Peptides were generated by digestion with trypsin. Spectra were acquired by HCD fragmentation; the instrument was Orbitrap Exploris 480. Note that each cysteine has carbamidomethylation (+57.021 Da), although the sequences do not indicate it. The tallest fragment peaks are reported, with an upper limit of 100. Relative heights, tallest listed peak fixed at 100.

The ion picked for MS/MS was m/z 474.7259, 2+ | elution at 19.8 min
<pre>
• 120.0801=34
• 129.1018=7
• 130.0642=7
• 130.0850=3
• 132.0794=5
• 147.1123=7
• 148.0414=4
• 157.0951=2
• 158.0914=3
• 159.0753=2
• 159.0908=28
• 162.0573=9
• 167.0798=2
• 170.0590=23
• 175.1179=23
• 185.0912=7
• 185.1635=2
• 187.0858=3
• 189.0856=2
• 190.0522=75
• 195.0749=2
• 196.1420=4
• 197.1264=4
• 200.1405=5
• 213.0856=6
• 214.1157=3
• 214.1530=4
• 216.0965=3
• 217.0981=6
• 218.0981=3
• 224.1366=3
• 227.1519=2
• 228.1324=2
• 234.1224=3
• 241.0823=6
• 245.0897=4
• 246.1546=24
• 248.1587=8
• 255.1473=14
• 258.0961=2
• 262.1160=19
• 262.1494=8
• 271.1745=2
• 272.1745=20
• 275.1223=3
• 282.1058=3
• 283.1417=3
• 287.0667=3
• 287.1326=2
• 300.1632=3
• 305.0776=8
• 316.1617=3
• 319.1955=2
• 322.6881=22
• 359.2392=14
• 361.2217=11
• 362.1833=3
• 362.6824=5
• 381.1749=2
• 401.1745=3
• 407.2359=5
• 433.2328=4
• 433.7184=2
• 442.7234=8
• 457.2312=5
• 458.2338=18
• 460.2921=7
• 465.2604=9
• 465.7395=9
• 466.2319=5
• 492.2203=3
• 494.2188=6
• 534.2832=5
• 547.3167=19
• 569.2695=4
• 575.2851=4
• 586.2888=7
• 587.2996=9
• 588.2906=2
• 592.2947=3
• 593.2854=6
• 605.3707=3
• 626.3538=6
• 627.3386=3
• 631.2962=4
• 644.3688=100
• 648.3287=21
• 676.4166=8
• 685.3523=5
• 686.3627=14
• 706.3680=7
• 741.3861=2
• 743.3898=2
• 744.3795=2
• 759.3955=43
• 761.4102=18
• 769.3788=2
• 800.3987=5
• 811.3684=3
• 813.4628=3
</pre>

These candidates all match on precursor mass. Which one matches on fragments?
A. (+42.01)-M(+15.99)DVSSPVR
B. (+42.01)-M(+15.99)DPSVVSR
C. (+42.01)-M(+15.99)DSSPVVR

B, sequence (+42.01)-M(+15.99)DPSVVSR. b and y ions matched in the spectrum: 6 for A, 9 for B and 6 for C.

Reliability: 99%
Ions assigned:
mz,ion
158.0914,y1-NH3
162.0573,a1
175.1179,y1
190.0522,b1
241.0823,b2-CH4SO
262.1494,y2
287.0667,b2-H2O
305.0776,b2
322.6881,y6 2+
361.2217,y3
442.7234,prec-CH4SO 2+
547.3167,y5
626.3538,y6-H2O
627.3386,y6-NH3
644.3688,y6
741.3861,y7-H2O
759.3955,y7